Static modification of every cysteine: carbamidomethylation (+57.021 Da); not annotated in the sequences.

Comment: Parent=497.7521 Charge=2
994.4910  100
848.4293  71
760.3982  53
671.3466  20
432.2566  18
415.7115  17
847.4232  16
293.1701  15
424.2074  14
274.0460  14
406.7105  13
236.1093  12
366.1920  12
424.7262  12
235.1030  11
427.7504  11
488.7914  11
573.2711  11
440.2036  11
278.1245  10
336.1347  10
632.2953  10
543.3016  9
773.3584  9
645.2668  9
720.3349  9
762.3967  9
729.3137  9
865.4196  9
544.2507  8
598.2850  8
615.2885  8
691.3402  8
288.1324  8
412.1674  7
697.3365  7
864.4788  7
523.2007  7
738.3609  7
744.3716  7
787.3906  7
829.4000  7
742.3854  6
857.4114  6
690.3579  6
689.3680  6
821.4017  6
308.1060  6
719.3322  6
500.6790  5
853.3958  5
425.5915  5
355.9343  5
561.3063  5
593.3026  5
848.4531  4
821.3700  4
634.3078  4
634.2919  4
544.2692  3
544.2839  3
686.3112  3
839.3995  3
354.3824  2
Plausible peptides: {"FSAQEREK": "confident, 99%"}
Modifications: none | Chemical formula: C42H67N13O15 | Calculated monoisotopic mass: 993.4880 Da | Explained intensity: 22% | Protein match: Aldo-keto reductase family protein (CCNA_02590, A0A0H3C9H2) | Location: 284-291 | Neutral mass: 993.490 Da | Order not fixed by the main ion series: R6-K8
Annotated peaks:
288.13	b_3-H2O
415.71	y_7-NH3(2+)
432.26	y_3
544.27	y_4-NH3
561.31	y_4
671.35	y_5-H2O
689.37	y_5
742.39	y_6-H2O
760.40	y_6
829.40	y_7-H2O
847.42	y_7

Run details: Organism of origin: Caulobacter vibrioides NA1000. Experimental condition: strain: NA1000; material: whole cells. Proteolysis: trypsin. MS instrument: timsTOF Pro.